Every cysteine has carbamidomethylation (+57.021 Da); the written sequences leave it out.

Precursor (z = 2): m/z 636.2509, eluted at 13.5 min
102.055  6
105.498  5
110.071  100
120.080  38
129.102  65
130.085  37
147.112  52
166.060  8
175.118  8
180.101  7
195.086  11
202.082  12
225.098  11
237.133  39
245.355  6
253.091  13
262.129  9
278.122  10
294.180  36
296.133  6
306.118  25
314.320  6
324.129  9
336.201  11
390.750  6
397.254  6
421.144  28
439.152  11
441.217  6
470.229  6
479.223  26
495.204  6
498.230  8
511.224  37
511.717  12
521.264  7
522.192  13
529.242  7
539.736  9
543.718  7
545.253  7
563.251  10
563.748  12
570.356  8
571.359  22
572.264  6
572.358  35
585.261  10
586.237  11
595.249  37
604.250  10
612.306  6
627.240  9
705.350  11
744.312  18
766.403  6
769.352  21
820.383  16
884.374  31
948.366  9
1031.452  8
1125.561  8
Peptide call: EGHDTM[+15.9949]SGM[+15.9949]FK
Certainty: 0.90
Alternative assignments: none close
Modified residues: oxidation on M6 and oxidation on M9 | Elemental formula: C51H78N14O20S2 | Explained intensity: 52% | Cleavages seen: 7 of 10 | Source protein: SLC25A23S (MEDL_18831, A0A8S3RCR9) | Taxon: Mytilus edulis | Measured neutral mass: 1270.487 Da
Peak labels:
* 102.055 = a1
* 110.071 = immonium H
* 120.080 = immonium F
* 129.102 = y1-H2O
* 130.085 = y1-NH3
* 147.112 = y1
* 294.180 = y2
* 296.133 = a3
* 306.118 = b3-H2O
* 324.129 = b3
* 421.144 = b4-H2O
* 439.152 = b4
* 441.217 = y3
* 498.230 = y4
* 521.264 = y5-CH4SO
* 522.192 = b5-H2O
* 585.261 = y5
* 604.250 = precursor-CH4SO²⁺
* 627.240 = precursor-H2O²⁺
* 769.352 = y7-CH4SO
* 884.374 = y8-CH4SO
* 948.366 = y8

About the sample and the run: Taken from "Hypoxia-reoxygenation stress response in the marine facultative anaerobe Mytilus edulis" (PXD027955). The sample was sourced from Mytilus edulis. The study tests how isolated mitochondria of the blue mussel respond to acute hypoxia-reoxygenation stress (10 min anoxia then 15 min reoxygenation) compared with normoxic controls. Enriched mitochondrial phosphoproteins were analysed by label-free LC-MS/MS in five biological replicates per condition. For digestion, trypsin was used. Instrument used: Q Exactive.